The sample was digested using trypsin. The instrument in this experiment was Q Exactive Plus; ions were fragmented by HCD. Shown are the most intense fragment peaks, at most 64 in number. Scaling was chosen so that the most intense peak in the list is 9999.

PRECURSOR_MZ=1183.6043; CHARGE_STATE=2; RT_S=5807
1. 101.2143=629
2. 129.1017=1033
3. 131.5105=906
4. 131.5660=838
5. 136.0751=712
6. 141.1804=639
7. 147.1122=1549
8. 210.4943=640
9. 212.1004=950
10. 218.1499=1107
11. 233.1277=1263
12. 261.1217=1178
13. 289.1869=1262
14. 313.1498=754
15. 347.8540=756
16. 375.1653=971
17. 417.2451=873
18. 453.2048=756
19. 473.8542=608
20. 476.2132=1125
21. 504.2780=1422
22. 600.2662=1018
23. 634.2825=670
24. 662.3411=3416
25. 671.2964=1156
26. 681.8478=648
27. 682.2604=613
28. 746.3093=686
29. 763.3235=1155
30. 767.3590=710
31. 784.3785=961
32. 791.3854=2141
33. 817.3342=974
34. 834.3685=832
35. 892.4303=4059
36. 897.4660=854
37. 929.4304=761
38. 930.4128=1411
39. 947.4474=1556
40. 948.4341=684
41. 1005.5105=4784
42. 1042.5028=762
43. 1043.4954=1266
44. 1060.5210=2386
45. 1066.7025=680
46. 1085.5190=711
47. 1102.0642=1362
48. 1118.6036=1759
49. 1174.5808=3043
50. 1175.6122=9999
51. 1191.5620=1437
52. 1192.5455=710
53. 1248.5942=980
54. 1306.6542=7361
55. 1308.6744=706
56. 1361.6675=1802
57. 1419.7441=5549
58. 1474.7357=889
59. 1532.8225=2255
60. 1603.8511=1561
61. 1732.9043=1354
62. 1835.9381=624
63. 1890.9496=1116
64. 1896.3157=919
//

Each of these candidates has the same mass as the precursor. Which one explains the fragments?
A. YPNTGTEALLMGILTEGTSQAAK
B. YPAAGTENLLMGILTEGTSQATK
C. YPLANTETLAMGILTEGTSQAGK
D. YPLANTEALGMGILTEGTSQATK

Option A, YPNTGTEALLMGILTEGTSQAAK.

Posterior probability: 0.99
Labelled peaks: 1175.6122 is y12 | 1306.6542 is y13 | 1419.7441 is y14 | 1005.5105 is y10 | 892.4303 is y9 | 662.3411 is y7 | 1174.5808 is parent-H2O++ | 1060.5210 is b10 | 1532.8225 is y15 | 791.3854 is y8 | 1361.6675 is b13 | 1118.6036 is y11 | 1603.8511 is y16 | 947.4474 is b9 | 147.1122 is y1 | 1191.5620 is b11 | 504.2780 is y5 | 930.4128 is b9-NH3 | 1102.0642 is y22++ | 1732.9043 is y17 | 1043.4954 is b10-NH3 | 233.1277 is a2 | 289.1869 is y3 | 261.1217 is b2 | 763.3235 is b7 | 476.2132 is b4 | 1890.9496 is y19 | 218.1499 is y2 | 129.1017 is y1-H2O | 1248.5942 is b12 | 817.3342 is b8-NH3 | 375.1653 is b3 | 212.1004 is int. PN | 1474.7357 is b14 | 417.2451 is y4 | 834.3685 is b8 | 1042.5028 is b10-H2O | 929.4304 is b9-H2O | 313.1498 is int. PNT | 136.0751 is imm. Y | 746.3093 is b7-NH3 | 634.2825 is b6